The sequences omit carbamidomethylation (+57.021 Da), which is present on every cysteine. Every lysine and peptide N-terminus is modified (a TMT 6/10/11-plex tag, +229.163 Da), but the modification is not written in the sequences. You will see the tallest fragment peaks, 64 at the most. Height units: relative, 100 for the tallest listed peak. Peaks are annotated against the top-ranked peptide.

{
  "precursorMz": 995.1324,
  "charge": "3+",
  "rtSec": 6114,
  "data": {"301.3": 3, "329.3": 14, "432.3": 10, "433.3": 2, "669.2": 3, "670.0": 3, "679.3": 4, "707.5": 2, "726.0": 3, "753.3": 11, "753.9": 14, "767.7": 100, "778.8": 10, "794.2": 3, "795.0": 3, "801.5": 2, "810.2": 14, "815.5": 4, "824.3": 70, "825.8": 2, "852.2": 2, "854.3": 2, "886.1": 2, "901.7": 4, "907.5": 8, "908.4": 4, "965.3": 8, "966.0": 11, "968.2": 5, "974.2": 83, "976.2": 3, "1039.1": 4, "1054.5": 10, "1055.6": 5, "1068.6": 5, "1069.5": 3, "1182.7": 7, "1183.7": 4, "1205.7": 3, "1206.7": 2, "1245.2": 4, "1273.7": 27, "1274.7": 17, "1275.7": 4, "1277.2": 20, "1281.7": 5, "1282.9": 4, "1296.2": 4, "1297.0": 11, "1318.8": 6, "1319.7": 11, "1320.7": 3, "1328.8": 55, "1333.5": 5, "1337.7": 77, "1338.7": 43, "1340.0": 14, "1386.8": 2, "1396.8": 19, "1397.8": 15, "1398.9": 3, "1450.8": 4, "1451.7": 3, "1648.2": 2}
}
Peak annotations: 329.3 b1 | 432.3 y4 | 433.3 y4 M+1 | 669.2 y12²⁺ | 707.5 y6 | 726.0 y13²⁺ | 767.7 b12²⁺ | 778.8 b6 | 824.3 b13²⁺ | 852.2 y15²⁺ | 901.7 y16²⁺ | 965.3 b16²⁺ | 1054.5 y9 | 1055.6 y9 M+1 | 1182.7 b9 | 1183.7 b9 M+1 | 1281.7 b10 | 1282.9 b10 M+1 | 1333.5 b22²⁺ | 1337.7 y12 | 1338.7 y12 M+1 | 1396.8 b11 | 1397.8 b11 M+1 | 1450.8 y13 | 1451.7 y13 M+1
Sequences that fit:
  VPGPVVECDVDHIPADM[Oxidation]EACDIGSR - 0.99
Chemical formula: C121[13C]4H200N33[15N]O44S3; Precursor error: +1.0 ppm; Cleavages seen: 11 of 24; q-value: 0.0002; Source protein: Phosphoglycerate kinase (PGK, A0SNX2); Species: Paratrimastix pyriformis; Measured neutral mass: 2982.375 Da

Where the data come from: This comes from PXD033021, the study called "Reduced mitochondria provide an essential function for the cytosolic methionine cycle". The biological source of the sample is Paratrimastix pyriformis. The sample: material: cells; tmt channels: differential centrifugation subcellular fractions (LOPIT). Digestion protease: trypsin. These are CID spectra acquired on Orbitrap Fusion. MS2 resolution: low (0.5 m/z tolerance).